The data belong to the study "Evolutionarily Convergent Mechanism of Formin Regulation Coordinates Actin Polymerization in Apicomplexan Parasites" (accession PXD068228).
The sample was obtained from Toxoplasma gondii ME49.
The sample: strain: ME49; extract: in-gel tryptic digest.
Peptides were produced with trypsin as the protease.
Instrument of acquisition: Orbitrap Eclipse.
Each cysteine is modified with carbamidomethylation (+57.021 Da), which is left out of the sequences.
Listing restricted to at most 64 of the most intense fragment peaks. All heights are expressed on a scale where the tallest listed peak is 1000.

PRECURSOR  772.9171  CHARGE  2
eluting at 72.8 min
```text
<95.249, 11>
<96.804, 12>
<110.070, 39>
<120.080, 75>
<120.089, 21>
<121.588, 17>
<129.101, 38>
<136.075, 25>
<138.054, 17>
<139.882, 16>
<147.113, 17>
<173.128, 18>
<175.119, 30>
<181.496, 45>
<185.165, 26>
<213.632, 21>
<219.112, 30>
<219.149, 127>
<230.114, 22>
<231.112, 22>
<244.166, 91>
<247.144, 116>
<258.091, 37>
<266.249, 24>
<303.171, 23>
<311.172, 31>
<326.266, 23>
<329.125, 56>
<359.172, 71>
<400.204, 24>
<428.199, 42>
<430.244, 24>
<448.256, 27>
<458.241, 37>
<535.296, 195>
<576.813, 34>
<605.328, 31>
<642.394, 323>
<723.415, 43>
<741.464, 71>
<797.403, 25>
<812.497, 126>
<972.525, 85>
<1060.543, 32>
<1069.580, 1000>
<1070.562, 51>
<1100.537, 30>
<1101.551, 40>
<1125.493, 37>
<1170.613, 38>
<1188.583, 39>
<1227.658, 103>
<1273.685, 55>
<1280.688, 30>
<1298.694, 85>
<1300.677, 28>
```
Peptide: VFAGTPCAVPAVSLR
Confidence: confident, 99%
Modifications: only the fixed ones; Elemental formula: C69H113N19O19S; Calculated monoisotopic mass: 1543.8181 Da; Share of listed intensity explained: 72%; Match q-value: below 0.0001; Observed mass: 1543.820 Da; Order not shown by the fragments: V1-F2, G4-T5, P10-V12, S13-L14
Fragment annotation: 120.080 Imm-F, 175.119 y1, 219.112 internal-FA, 219.149 a2, 230.114 internal-AGT, 247.144 b2, 258.091 internal-PC, 329.125 internal-PCA, 428.199 internal-PCAV, 458.241 b5-H2O, 535.296 y10(2+), 576.813 y11-H2O(2+), 605.328 y12-H2O(2+), 642.394 y6, 741.464 y7, 812.497 y8, 972.525 y9, 1069.580 y10, 1170.613 b12, 1227.658 y12, 1280.688 y13-H2O, 1298.694 y13